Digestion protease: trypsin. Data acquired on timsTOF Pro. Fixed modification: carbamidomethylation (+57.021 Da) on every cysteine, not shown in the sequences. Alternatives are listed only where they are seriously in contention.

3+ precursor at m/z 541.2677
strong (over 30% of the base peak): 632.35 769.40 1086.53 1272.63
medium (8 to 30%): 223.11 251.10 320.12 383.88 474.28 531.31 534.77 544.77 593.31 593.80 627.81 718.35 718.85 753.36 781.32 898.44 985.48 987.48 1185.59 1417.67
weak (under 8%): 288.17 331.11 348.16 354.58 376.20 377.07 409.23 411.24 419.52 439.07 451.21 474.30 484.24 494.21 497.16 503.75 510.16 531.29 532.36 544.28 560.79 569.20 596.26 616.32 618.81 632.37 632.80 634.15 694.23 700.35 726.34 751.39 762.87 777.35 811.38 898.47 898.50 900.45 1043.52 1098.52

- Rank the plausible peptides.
  VSYSVTSEHTGWIR (prob. 0.99)

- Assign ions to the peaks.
  internal SY-CO at 223.11, internal SY at 251.10, y6-H2O^2 at 376.20, internal YSVT at 451.21, y3 at 474.28, y8-H2O^2 at 484.24, y4 at 531.31, y9-H2O^2 at 534.77, y10^2 at 593.31, y10^2 isotope at 593.80, y11-H2O^2 at 627.81, y5 at 632.35, y12^2 at 718.35, y12^2 isotope at 718.85, y6-H2O at 751.39, y13-NH3^2 at 753.36, y6 at 769.40, y7 at 898.44, y8 at 985.48, y9 at 1086.53, y10 at 1185.59, y11 at 1272.63, y12-H2O at 1417.67

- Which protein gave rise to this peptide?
  Immunoglobulin V-set domain-containing protein (A0A8C1Z4H2, Cyprinus carpio), residues 34 to 47; the same sequence is also encoded elsewhere (other genes: 4).

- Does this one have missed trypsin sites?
  None were missed.

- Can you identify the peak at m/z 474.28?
  m/z 474.28 is y3: the last 3 residues (WIR), charge 1+.

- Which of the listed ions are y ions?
  y3, y4, y5, y6, y7, y8, y9, y10, y11 and y12.